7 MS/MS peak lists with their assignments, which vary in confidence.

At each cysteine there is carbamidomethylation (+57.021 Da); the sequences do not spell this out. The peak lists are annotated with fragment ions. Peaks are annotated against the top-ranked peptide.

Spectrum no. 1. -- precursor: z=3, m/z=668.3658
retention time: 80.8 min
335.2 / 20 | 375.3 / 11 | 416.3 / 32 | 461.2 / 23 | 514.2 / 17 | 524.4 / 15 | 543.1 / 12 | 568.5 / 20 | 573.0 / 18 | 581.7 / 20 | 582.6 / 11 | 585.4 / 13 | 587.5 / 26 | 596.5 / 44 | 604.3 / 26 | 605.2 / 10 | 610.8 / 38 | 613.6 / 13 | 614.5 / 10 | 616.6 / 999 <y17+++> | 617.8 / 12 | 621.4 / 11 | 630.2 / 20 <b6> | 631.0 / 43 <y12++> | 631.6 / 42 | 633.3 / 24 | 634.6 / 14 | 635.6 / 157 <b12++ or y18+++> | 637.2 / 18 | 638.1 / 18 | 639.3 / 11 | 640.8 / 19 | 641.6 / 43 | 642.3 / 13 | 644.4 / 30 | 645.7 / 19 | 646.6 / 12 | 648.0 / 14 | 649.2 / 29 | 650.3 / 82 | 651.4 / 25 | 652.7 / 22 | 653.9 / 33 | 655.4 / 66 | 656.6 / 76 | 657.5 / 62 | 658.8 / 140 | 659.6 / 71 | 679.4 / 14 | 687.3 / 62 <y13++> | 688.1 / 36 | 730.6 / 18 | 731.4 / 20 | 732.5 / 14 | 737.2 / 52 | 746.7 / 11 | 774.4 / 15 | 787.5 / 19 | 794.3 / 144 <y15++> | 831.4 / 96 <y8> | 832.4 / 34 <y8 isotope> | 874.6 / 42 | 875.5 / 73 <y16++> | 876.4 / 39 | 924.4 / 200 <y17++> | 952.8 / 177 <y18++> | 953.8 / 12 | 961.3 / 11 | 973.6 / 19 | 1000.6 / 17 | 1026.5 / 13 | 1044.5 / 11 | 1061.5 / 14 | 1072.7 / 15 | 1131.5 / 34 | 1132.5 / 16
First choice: VGPYNVLSTIKPVASSENK
Est. probability: 99%
Elemental formula: C89H147N23O29 | Precursor mass error: +1.0 ppm | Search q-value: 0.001 | Organism: Saccharomyces cerevisiae | Order not shown by the fragments: N5-V6, S8-K11, P12-K19

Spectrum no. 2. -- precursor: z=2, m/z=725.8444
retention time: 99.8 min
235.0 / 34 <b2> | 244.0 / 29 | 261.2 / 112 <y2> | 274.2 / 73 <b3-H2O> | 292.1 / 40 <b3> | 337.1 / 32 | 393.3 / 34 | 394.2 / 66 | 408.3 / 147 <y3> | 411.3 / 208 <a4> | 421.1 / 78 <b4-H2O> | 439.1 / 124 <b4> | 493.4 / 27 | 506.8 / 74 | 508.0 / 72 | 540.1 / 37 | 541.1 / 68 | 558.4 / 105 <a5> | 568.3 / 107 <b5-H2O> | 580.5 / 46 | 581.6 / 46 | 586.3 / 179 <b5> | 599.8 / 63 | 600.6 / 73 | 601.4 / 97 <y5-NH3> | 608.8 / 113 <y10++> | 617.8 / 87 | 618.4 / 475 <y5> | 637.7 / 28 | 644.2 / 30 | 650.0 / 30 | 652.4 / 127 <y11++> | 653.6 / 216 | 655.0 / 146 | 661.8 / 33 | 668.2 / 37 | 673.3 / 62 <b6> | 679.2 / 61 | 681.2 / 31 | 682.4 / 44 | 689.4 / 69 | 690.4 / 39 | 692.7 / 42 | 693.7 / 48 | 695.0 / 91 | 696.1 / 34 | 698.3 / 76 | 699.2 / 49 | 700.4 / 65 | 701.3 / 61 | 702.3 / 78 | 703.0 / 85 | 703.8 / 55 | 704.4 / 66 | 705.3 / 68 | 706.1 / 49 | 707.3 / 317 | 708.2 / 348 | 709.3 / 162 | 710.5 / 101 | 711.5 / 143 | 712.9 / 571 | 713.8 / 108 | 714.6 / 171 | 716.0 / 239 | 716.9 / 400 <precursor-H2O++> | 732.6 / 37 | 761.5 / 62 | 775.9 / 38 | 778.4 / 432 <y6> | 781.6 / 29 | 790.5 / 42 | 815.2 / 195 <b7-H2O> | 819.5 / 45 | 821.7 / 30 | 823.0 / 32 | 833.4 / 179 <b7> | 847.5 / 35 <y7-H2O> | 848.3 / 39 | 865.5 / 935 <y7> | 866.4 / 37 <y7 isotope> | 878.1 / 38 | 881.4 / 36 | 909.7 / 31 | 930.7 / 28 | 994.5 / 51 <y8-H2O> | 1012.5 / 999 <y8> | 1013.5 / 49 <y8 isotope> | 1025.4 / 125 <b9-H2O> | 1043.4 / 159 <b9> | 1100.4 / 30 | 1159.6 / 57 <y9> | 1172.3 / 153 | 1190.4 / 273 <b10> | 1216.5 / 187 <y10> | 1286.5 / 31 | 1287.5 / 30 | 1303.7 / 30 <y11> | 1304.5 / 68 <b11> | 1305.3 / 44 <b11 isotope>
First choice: FSGFFSCPLFNK
Est. probability: 99%
Elemental formula: C70H95N15O17S | Precursor mass error: -0.6 ppm | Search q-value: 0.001 | Organism: Saccharomyces cerevisiae | Order not shown by the fragments: P8-L9

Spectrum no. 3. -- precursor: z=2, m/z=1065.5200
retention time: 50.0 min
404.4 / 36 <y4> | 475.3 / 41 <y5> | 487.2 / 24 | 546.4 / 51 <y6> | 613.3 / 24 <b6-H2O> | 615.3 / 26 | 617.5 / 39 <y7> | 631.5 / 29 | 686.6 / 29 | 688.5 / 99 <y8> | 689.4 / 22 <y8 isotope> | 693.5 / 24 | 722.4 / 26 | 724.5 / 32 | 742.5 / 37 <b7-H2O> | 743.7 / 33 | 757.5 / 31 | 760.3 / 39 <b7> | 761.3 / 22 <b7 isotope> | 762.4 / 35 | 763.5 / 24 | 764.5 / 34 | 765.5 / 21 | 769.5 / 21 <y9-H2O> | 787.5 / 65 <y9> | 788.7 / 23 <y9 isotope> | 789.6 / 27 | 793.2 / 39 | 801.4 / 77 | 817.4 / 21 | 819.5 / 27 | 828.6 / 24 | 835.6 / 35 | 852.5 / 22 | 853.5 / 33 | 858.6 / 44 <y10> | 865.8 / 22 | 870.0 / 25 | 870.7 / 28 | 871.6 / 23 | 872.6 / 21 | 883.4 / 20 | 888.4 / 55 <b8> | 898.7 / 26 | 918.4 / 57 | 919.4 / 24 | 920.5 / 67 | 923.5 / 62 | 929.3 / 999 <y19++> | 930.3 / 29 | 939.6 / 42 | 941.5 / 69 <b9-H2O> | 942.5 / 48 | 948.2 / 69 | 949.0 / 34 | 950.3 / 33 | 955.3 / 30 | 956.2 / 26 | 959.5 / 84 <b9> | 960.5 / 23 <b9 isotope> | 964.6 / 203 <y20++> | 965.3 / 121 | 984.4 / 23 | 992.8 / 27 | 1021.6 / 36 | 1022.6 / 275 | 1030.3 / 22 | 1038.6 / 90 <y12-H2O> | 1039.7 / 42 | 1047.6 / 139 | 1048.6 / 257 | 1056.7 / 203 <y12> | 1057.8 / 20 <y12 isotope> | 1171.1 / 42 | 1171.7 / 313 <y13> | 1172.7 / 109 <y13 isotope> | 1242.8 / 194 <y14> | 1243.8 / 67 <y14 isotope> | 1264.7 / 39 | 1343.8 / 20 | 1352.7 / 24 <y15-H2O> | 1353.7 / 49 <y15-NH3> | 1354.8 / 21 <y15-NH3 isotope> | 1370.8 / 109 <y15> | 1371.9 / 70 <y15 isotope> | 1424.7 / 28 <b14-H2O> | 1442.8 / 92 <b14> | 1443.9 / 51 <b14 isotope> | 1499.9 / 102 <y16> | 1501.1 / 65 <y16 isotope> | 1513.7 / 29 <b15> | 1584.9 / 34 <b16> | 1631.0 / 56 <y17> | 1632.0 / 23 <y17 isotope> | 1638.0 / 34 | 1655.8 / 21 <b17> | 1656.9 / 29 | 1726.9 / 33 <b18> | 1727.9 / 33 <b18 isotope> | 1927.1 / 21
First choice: TTAPEMEQADPTAVAAAASIGK
Est. probability: 99%
Elemental formula: C89H148N24O34S | Precursor mass error: -2.6 ppm | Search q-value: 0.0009 | Organism: Saccharomyces cerevisiae | Order not shown by the fragments: P4-E5, P11-T12, S19-K22

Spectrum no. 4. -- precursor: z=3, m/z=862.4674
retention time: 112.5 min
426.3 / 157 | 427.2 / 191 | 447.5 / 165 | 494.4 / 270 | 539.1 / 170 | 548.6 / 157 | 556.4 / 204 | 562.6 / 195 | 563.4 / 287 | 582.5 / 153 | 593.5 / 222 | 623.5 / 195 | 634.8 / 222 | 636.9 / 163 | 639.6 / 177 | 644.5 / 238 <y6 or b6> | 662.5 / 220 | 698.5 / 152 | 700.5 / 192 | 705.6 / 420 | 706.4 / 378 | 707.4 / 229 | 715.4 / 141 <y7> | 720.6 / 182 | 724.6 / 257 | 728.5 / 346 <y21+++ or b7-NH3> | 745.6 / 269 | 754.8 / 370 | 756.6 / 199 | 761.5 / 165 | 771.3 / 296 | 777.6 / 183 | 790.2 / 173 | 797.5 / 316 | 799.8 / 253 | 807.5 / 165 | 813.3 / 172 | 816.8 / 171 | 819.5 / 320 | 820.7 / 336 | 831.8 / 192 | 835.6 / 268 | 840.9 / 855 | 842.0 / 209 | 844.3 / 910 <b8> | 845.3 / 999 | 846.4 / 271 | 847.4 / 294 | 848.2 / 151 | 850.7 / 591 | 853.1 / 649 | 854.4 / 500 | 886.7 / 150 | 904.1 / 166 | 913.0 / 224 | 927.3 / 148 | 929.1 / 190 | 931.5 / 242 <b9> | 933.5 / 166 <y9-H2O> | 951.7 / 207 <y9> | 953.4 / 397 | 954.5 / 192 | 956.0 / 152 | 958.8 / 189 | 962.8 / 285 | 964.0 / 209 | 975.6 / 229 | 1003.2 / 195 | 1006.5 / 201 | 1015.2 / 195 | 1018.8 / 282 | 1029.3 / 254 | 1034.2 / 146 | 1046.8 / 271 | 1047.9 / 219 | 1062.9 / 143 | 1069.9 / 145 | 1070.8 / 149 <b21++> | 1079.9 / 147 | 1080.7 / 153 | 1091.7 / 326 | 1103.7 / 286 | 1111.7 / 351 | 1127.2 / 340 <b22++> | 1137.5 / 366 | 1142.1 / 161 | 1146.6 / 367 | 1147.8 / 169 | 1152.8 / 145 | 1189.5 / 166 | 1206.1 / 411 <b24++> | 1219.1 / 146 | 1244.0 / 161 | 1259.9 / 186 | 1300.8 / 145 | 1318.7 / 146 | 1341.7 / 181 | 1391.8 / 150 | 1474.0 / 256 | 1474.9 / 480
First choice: STTIIQTVSPPSPPLDVHATPLASR
Est. probability: 90%
Elemental formula: C114H189N31O37 | Precursor mass error: -2.2 ppm | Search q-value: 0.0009 | Organism: Saccharomyces cerevisiae | Order not shown by the fragments: S1-V8, P10-D16, V17-H18, A19-P21, A23-S24

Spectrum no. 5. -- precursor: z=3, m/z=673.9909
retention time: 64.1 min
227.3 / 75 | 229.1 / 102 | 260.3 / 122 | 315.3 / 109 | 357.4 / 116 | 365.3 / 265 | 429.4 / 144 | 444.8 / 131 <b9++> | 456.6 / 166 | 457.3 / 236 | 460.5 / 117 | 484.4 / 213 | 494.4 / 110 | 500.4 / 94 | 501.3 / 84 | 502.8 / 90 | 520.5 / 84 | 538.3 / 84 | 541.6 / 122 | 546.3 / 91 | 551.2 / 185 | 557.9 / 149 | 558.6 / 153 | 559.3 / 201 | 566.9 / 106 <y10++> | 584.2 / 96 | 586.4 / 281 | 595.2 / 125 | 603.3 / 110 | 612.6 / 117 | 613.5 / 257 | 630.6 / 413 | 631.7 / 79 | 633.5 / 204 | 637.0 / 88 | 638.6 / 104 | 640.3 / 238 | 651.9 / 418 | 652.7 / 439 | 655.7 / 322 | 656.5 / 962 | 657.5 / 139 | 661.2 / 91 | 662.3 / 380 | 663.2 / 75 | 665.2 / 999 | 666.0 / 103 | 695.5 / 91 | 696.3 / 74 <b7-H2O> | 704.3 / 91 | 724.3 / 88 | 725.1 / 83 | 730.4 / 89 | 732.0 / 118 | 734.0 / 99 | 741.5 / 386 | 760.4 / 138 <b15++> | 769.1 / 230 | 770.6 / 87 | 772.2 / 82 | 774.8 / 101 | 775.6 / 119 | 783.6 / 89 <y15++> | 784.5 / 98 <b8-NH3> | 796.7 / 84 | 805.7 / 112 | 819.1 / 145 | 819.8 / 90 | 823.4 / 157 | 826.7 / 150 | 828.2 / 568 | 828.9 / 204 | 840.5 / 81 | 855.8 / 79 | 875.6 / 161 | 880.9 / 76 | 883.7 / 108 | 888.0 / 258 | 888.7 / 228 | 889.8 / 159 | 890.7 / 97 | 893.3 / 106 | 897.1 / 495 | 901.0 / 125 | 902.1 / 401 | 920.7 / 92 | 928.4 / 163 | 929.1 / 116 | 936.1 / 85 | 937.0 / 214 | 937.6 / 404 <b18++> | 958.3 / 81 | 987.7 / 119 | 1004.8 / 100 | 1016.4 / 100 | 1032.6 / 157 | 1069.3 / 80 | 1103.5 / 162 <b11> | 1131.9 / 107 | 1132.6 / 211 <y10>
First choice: RSNPTSASSSQSELSEQPK
Est. probability: 75%

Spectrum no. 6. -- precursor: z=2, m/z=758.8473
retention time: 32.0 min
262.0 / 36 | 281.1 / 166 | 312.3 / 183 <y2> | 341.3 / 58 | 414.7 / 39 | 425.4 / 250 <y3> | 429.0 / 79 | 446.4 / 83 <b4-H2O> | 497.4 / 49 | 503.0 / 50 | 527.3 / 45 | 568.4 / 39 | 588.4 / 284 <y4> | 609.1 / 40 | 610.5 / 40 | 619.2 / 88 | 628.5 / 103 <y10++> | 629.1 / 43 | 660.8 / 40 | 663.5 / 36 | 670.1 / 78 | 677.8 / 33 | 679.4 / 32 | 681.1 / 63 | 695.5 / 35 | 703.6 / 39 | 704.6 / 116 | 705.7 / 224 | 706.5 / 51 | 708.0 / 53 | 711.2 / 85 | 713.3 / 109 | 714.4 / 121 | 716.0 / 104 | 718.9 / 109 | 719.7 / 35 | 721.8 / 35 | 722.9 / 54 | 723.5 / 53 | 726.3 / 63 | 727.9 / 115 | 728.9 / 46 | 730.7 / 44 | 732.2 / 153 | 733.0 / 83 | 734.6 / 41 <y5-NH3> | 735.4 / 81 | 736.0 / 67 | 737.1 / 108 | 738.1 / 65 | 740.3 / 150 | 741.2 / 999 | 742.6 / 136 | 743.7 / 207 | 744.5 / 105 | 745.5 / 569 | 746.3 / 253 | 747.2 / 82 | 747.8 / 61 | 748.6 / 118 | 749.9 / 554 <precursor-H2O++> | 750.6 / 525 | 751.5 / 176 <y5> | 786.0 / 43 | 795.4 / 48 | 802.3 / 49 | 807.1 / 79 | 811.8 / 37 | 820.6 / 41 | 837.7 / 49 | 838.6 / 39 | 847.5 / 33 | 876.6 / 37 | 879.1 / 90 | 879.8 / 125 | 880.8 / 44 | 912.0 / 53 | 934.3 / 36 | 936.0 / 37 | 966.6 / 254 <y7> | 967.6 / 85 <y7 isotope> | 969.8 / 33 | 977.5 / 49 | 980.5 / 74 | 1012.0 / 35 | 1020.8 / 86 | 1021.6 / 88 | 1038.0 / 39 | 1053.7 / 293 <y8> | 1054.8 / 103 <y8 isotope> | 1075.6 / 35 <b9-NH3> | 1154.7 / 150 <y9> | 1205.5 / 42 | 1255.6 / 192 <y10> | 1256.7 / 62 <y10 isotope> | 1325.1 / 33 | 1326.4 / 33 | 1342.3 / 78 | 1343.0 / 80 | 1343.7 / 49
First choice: CTTTSSQYYIHR
Est. probability: 99%
Elemental formula: C64H97N19O22S | Precursor mass error: +1.6 ppm | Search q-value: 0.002 | Organism: Saccharomyces cerevisiae | Order not shown by the fragments: C1-T2, S6-Q7, H11-R12

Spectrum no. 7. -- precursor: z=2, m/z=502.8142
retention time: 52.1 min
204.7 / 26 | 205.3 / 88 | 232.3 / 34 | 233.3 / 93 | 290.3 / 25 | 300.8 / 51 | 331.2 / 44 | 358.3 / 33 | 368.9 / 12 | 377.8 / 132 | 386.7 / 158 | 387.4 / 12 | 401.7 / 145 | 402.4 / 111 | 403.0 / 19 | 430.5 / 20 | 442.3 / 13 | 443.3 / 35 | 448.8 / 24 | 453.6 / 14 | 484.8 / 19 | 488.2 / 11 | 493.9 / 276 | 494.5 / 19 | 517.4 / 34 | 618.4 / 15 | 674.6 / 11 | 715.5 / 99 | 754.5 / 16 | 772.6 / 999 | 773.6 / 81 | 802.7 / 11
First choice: no peptide assigned

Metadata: Derived from Saccharomyces cerevisiae. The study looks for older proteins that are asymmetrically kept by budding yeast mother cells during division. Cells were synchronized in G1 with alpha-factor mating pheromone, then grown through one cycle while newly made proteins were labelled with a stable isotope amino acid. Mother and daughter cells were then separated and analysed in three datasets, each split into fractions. The digestion used trypsin. Spectra were acquired on LTQ Orbitrap. The fragment scans are low resolution (about ±0.5 m/z).